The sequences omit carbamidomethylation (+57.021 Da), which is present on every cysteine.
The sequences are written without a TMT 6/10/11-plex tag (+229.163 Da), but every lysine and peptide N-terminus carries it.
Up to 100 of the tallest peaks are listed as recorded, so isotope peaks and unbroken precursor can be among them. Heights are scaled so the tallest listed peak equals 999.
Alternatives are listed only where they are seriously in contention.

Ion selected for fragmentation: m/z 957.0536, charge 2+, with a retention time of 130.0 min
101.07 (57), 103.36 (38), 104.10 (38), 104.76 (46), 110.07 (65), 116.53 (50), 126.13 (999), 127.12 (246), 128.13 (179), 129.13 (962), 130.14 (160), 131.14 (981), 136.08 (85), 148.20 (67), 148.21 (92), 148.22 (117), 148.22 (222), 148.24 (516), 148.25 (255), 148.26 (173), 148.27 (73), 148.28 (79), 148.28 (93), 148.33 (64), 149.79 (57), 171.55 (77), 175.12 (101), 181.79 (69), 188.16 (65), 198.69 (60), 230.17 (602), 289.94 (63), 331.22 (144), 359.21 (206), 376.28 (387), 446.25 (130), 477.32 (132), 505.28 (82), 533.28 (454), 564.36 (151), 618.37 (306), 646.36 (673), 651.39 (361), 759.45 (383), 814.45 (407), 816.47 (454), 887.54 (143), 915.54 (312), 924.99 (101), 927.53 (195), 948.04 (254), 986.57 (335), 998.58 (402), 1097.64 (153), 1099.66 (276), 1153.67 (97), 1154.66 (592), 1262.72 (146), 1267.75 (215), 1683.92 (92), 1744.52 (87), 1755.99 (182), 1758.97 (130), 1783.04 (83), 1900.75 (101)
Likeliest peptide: ESSIIGVALYSSTK (99%)
Modified residues: only the fixed ones
Calculated monoisotopic mass: 1912.0923 Da
Error: +0.2 ppm
Cleavages seen: 13 of 13
Taxon: Felis catus
Observed mass: 1912.093 Da
Fragment assignments: y1 +K = 376.28, y2 +T = 477.32, y3 +S = 564.36, y4 +S = 651.39, y5 +Y = 814.45, y6 +L = 927.53, y7 +A = 998.58, y8 +V = 1097.64, y9 +G = 1154.66, y10 +I = 1267.75, b1 +E = 359.21, b2 +S = 446.25, b3 +S = 533.28, b4 +I = 646.36, b5 +I = 759.45, b6 +G = 816.47, b7 +V = 915.54, b8 +A = 986.57, b9 +L = 1099.66, b10 +Y = 1262.72, a1 = 331.22, a3 = 505.28, a4 = 618.37, a7 = 887.54, prec-H2O++ = 948.04, Imm-Y = 136.08, intact tag = 230.17, reporter ion = 126.13, reporter ion = 127.12, reporter ion = 128.13, reporter ion = 129.13, reporter ion = 130.14, reporter ion = 131.14

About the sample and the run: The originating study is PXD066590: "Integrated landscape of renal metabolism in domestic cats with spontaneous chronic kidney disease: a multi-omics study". Sample: Felis catus. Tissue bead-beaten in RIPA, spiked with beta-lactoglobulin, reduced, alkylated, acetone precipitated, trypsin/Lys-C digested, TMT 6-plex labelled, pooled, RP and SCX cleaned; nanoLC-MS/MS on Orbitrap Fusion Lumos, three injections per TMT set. Conditions of this sample: material: kidney cortex. The protease used was trypsin. Mass spectrometer: Orbitrap Fusion Lumos.